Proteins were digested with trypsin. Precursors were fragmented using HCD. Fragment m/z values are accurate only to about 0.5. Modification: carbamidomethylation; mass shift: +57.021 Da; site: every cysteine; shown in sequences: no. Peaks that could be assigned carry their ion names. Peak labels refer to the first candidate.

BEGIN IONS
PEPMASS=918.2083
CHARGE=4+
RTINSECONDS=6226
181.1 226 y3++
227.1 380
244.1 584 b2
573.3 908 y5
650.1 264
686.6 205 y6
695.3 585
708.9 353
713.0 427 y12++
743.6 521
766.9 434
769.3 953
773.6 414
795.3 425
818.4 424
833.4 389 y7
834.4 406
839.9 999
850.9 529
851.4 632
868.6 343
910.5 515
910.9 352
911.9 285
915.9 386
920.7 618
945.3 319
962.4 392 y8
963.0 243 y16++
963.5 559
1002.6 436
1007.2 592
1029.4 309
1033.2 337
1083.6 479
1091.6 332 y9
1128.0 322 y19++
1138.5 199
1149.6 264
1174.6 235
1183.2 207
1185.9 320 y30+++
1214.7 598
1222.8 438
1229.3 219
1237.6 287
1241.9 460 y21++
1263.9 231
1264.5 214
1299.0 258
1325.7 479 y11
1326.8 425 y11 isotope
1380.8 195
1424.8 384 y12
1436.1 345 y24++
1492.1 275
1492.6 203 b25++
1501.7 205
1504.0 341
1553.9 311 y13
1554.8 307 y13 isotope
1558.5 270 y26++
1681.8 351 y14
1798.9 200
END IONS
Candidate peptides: {"DQPTIDEIFQDLDTNKDKEVSFEEFIVLVSR": "99%"}
Elemental formula: C163H253N39O57 | Precursor mass error: -1.5 ppm | Matched intensity: 31% | Backbone bonds with an ion: 17 of 30 | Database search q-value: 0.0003 | Precursor neutral mass: 3668.804 Da